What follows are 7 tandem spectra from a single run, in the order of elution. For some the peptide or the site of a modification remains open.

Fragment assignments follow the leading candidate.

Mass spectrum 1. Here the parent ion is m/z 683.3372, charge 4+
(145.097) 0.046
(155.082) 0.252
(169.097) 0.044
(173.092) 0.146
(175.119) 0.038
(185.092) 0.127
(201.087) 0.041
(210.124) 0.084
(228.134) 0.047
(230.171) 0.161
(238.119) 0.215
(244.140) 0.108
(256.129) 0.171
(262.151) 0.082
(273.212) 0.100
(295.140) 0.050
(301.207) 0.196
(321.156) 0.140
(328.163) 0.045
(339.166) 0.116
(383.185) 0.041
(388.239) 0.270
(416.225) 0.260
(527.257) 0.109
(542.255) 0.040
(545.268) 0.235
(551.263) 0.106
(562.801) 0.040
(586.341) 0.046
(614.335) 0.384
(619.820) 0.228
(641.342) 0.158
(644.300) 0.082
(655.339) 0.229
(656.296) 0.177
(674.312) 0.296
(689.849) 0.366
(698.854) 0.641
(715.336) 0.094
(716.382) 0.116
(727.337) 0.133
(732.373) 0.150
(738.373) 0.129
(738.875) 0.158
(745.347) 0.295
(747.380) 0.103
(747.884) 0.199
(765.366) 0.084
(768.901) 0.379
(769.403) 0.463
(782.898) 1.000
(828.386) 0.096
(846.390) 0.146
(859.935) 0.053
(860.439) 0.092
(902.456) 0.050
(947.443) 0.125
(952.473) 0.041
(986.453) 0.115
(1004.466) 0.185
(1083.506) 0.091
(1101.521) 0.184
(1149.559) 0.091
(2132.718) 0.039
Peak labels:
782.898 → b(13)^2
698.854 → b(11)^2
614.335 → b(4)
689.849 → b(11)-H2O^2
674.312 → y(6)-CH4SO
745.347 → y(7)-CH4SO
388.239 → b(2)
416.225 → y(4)-CH4SO
545.268 → y(5)-CH4SO
655.339 → b(10)^2
619.820 → b(9)^2
238.119 → int. ASP-H2O
747.884 → b(12)^2 M+1
301.207 → b(1)
1004.466 → y(10)-CH4SO
1101.521 → y(11)-CH4SO
256.129 → int. ASP
230.171 → cleaved tag
738.875 → b(12)-H2O^2 M+1
846.390 → y(8)-CH4SO
738.373 → b(12)-H2O^2
947.443 → y(9)-CH4SO
244.140 → y(2)-H2O
747.380 → b(12)^2
273.212 → a(1)
860.439 → b(15)^2 M+1
262.151 → y(2)
859.935 → b(15)^2
586.341 → a(4)
952.473 → b(17)-NH3^2
562.801 → b(8)^2
175.119 → y(1)
Possible peptides:
  [TMT6plex]-ASPEPQRENASPAPGTTAEEAM[Oxidation]SR via the M+1 peak - moderate
  [TMT6plex]-ASPEPQRENASPAP[Oxidation]GTTAEEAMSR via the M+1 peak - very low
The fragments leave the site open.
Neutral mass: 2729.320 Da (M+1 peak)

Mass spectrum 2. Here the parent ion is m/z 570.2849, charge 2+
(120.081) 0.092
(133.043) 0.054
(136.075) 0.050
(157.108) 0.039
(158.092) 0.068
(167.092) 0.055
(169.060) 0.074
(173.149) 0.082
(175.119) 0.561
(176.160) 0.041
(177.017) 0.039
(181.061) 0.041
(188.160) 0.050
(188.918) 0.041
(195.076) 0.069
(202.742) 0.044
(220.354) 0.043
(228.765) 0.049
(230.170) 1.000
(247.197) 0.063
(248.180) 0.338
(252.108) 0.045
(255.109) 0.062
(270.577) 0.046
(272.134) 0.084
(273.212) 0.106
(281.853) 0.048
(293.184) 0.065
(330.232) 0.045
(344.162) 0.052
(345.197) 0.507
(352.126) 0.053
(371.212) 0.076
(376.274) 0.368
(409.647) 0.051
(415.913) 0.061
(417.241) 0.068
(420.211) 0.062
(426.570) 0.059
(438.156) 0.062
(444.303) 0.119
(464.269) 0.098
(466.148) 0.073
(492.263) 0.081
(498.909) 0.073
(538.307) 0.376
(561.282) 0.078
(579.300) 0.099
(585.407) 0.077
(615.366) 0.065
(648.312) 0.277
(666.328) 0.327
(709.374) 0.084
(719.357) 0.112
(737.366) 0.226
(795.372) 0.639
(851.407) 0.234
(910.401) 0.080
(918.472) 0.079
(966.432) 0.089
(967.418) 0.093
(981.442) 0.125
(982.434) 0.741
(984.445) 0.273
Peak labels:
230.170 → cleaved tag
795.372 → y(7)
175.119 → y(1)
345.197 → b(1)
666.328 → b(4)
648.312 → y(6)
851.407 → b(6)
737.366 → b(5)
719.357 → b(5)-H2O
579.300 → b(3)
464.269 → a(2)
120.081 → imm(F)
709.374 → a(5)
272.134 → y(2)-NH3
492.263 → b(2)
158.092 → y(1)-NH3
157.108 → y(1)-H2O
Possible peptides:
  [TMT6plex]-DFSSANNR - very high
Chemical formula: C44[13C]4H75N14[15N]O17
Calculated monoisotopic mass: 1138.5570 Da
Precursor mass error: -1.5 ppm
Neutral mass: 1138.555 Da

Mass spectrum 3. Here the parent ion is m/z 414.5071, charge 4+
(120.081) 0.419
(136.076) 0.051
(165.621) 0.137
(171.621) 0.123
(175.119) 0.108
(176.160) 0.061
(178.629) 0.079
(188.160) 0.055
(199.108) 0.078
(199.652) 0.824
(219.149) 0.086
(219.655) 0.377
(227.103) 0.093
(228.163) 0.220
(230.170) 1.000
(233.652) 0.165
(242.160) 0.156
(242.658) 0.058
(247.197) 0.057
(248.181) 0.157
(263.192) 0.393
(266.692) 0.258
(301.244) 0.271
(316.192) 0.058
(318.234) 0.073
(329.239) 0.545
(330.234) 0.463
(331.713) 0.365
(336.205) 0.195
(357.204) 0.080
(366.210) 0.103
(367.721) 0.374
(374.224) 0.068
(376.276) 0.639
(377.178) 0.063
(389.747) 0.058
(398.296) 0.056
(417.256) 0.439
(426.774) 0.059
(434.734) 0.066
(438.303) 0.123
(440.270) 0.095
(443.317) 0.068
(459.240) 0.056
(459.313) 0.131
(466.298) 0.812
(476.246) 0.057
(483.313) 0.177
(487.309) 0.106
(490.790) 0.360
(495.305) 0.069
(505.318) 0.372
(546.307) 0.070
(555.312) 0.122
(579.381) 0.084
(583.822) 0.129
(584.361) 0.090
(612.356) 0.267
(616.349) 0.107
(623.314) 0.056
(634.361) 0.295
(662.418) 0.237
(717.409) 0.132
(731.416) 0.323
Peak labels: no assignments
Possible peptides: no peptide assigned
Neutral mass: 1653.999 Da

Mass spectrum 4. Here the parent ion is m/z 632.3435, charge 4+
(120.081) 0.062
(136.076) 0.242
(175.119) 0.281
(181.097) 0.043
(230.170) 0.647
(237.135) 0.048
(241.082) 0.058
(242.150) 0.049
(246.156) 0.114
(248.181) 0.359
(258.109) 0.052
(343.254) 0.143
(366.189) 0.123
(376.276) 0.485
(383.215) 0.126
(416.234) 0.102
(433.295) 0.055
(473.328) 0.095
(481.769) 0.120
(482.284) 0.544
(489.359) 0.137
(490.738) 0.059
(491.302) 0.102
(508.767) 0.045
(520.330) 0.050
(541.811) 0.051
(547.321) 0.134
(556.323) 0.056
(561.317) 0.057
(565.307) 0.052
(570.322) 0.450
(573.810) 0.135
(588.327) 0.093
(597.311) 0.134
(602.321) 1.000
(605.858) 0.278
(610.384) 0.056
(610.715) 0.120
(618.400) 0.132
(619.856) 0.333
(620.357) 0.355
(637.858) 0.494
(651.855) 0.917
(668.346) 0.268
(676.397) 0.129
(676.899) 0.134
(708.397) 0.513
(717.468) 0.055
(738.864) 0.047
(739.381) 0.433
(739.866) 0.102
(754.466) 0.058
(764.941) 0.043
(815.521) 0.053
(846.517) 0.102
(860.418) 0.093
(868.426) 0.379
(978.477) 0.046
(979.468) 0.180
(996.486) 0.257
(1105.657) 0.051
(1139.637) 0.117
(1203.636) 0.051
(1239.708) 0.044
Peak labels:
602.321 → b(9)^2
651.855 → b(10)^2
230.170 → cleaved tag
482.284 → y(4)
708.397 → b(11)^2
739.381 → y(7)
868.426 → y(8)
175.119 → y(1)
668.346 → y(6)
996.486 → y(9)
979.468 → y(9)-NH3
573.810 → b(8)^2
597.311 → y(5)
383.215 → y(3)
366.189 → y(3)-NH3
481.769 → b(6)^2
1139.637 → b(9)-CH4SO
246.156 → y(2)
258.109 → int. QE
1203.636 → b(9)
242.150 → int. IQ
237.135 → int. VH
978.477 → y(9)-H2O
764.941 → b(12)^2
Possible peptides:
  [TMT6plex]-RTM[Oxidation]IQSPSGVILQEAADVHAR via the M+2 peak - very high
Chemical formula: C104[13C]4H183N32[15N]O34S
Calculated monoisotopic mass: 2523.3430 Da
Neutral mass: 2525.345 Da (M+2 peak)

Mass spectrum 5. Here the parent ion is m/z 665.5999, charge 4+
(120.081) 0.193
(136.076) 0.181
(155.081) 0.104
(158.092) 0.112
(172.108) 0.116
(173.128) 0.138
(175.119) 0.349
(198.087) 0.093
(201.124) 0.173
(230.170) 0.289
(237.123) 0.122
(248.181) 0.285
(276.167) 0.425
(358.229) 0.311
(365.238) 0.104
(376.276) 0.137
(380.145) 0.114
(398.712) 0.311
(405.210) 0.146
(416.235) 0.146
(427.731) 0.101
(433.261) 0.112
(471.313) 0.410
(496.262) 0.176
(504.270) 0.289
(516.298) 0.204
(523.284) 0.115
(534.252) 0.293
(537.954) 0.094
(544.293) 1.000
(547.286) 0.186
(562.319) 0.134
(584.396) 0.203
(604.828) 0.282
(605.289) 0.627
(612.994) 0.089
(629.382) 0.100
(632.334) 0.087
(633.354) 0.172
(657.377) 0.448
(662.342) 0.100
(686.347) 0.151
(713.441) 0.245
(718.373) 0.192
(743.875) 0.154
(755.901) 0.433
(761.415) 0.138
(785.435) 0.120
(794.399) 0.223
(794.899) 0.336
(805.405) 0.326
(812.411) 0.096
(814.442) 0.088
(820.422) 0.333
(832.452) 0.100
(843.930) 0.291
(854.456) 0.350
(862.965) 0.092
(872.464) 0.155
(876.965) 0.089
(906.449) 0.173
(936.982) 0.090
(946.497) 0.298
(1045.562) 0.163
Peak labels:
544.293 → b(3)
657.377 → b(4)
854.456 → b(6)-H2O
175.119 → y(1)
794.899 → y(14)^2 M+1
398.712 → y(7)^2
843.930 → y(15)^2
230.170 → cleaved tag
604.828 → y(11)^2
794.399 → y(14)^2
516.298 → a(3)
136.076 → imm(Y)
496.262 → y(4)
872.464 → b(6)
743.875 → y(13)^2
416.235 → b(2)
785.435 → b(5)
380.145 → int. TYD
158.092 → y(1)-NH3
662.342 → y(12)^2
629.382 → a(4)
936.982 → y(17)^2
Possible peptides:
  [TMT6plex]-EGQIQSVVTYDLALDSGRPHSR via the M+2 peak - very high
Chemical formula: C111[13C]4H186N33[15N]O38
Calculated monoisotopic mass: 2656.3772 Da
Neutral mass: 2658.370 Da (M+2 peak)
Probably mixed in: [TMT6plex]-QLIEFQHRNDELTSLAEETR (4+, m/z 665.35): y(2) 276.167, y(3) 405.210, b(2) 471.313, y(4) 534.252, b(3) 584.396, y(5) 605.289, b(4) 713.441, y(6) 718.373, y(7) 805.405, y(8) 906.449

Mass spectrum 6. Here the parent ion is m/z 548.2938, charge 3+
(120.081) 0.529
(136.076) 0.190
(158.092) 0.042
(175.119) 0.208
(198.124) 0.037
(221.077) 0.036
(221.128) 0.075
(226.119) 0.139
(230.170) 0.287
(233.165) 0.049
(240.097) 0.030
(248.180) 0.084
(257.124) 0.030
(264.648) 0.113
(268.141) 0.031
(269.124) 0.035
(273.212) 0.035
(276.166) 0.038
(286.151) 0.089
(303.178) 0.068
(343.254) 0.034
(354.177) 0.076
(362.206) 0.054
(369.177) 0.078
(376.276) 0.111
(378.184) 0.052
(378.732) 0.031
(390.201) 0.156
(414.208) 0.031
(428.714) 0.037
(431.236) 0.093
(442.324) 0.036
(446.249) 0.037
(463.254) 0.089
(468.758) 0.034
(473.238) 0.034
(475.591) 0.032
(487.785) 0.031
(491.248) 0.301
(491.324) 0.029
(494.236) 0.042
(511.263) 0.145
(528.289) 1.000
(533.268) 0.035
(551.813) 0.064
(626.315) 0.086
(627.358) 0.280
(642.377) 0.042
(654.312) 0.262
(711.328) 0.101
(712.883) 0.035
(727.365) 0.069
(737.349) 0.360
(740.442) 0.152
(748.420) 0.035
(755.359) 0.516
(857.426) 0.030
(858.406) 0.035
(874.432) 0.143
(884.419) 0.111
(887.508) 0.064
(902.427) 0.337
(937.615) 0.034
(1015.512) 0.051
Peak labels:
528.289 → y(4)
120.081 → imm(F)
755.359 → b(4)
737.349 → b(4)-H2O
902.427 → b(5)
491.248 → b(2)
230.170 → cleaved tag
627.358 → y(5)
654.312 → b(3)
175.119 → y(1)
136.076 → imm(Y)
390.201 → b(1)
740.442 → y(6)
511.263 → y(4)-NH3
874.432 → a(5)
226.119 → int. PQ
264.648 → y(4)^2
884.419 → b(5)-H2O
431.236 → y(3)
286.151 → y(2)-NH3
463.254 → a(2)
626.315 → a(3)
354.177 → int. PQQ
727.365 → a(4)
303.178 → y(2)
887.508 → y(7)
362.206 → a(1)
1015.512 → b(6)
158.092 → y(1)-NH3
198.124 → int. PQ-CO
473.238 → b(2)-H2O
414.208 → y(3)-NH3
257.124 → int. QQ
Possible peptides:
  [TMT6plex]-C[Carbamidomethyl]TYTFIVPQQR via the M+1 peak - very high
Chemical formula: C71[13C]4H117N18[15N]O20S
Calculated monoisotopic mass: 1640.8548 Da
Neutral mass: 1641.860 Da (M+1 peak)

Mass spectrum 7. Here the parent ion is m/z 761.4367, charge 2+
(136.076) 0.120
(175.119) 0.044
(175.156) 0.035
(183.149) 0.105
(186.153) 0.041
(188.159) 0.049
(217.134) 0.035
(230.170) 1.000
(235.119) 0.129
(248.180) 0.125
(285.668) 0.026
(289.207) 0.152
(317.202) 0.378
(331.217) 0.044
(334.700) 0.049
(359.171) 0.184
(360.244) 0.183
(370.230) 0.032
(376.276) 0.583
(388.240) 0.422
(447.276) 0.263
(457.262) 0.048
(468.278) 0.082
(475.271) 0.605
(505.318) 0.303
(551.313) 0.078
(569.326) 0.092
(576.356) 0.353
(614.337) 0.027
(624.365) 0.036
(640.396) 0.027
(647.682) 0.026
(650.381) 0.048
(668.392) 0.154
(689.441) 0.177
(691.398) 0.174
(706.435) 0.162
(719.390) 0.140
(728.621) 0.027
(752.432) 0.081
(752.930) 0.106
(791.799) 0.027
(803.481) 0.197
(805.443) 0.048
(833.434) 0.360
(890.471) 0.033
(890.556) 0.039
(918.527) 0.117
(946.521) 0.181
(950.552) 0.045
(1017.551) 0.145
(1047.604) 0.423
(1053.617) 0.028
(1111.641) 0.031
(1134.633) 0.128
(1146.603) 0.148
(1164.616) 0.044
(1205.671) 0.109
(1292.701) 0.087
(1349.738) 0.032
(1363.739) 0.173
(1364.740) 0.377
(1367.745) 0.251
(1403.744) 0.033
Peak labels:
230.170 → cleaved tag
475.271 → b(3)
376.276 → y(1)
1047.604 → y(7)
388.240 → b(2)
317.202 → b(1)
833.434 → b(6)
576.356 → y(3)
505.318 → y(2)
447.276 → a(3)
803.481 → y(5)
359.171 → int. PFN
360.244 → a(2)
946.521 → b(7)
689.441 → y(4)
691.398 → a(5)
289.207 → a(1)
1146.603 → b(9)
1017.551 → b(8)
719.390 → b(5)
1134.633 → y(8)
918.527 → a(7)
1205.671 → y(9)
752.930 → precursor-NH3^2
752.432 → precursor-H2O^2
805.443 → a(6)
457.262 → b(3)-H2O
950.552 → y(6)
370.230 → b(2)-H2O
Possible peptides:
  [TMT6plex]-SASPFNLAEK[TMT6plex] - very high
Chemical formula: C63[13C]8H114N14[15N]2O20
Calculated monoisotopic mass: 1520.8604 Da
Precursor mass error: -1.0 ppm
Neutral mass: 1520.859 Da

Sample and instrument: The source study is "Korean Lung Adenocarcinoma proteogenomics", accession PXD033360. Biological source: Homo sapiens. Sample conditions: material: lung tissue; clinical group: never-smoker lung adenocarcinoma without EGFR or ALK alteration; extract: tryptic peptides, high-pH reversed-phase fraction, global proteome; fraction: 7. Proteolytic enzyme: trypsin. Tandem mass spectra were obtained on Q Exactive by means of HCD fragmentation.